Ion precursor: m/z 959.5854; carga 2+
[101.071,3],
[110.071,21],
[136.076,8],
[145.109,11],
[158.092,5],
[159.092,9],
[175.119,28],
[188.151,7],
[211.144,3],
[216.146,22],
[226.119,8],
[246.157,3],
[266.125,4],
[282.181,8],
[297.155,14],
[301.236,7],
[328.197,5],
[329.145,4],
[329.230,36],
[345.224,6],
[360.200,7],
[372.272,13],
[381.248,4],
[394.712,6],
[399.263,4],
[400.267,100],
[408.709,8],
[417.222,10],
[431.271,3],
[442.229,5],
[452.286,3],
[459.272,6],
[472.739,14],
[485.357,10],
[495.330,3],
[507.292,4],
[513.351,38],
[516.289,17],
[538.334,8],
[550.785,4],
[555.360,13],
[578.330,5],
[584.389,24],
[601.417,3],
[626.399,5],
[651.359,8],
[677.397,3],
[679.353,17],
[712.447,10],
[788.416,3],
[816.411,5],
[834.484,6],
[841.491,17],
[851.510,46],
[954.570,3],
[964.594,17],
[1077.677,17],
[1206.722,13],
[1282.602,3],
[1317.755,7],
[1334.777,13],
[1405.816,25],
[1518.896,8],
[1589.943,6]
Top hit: (itraq4)-ALALAQEILPQAPIAVR
Assignment confidence: very strong
Modifications: an iTRAQ 4-plex tag on the N-terminus
Elemental formula: C85[13C]3H152N23[15N]O23
Calculated mass: 1917.1533 Da
Share of listed intensity explained: 78%
Backbone bonds with an ion: 13 of 16
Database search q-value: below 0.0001
From protein: Enoyl-CoA hydratase domain-containing protein 2, mitochondrial (Echdc2, Q3TLP5)
Neutral mass: 1917.156 Da
Ion assignments: b3 (400.267), y8 (851.510), b4 (513.351), b2 (329.230), y1 (175.119), y13 (1405.816), b5 (584.389), b1 (216.146), y9 (964.594), y10 (1077.677), b7 (841.491), internal PQA (297.155), y12 (1334.777), y11 (1206.722), a3 (372.272), y5 (555.360), whole tag (145.109), a4 (485.357), b6 (712.447), internal PQ (226.119), y14 (1518.896), y5-NH3 (538.334), internal API (282.181), a1 (188.151), a2 (301.236), y12-NH3 (1317.755), y8-NH3 (834.484), y15 (1589.943), y3 (345.224), y6 (626.399), y1-NH3 (158.092), y3-NH3 (328.197), internal LAQE (442.229), internal PQAPIA (578.330), internal AQE (329.145), internal PIAV (381.248), internal PQAPI (507.292), b8 (954.570), imm. Q (101.071), internal LP (211.144), internal ILPQ (452.286)

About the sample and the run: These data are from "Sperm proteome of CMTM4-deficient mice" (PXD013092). Derived from Mus musculus. The proteins underwent trypsin digestion. The measurements were made on Q Exactive.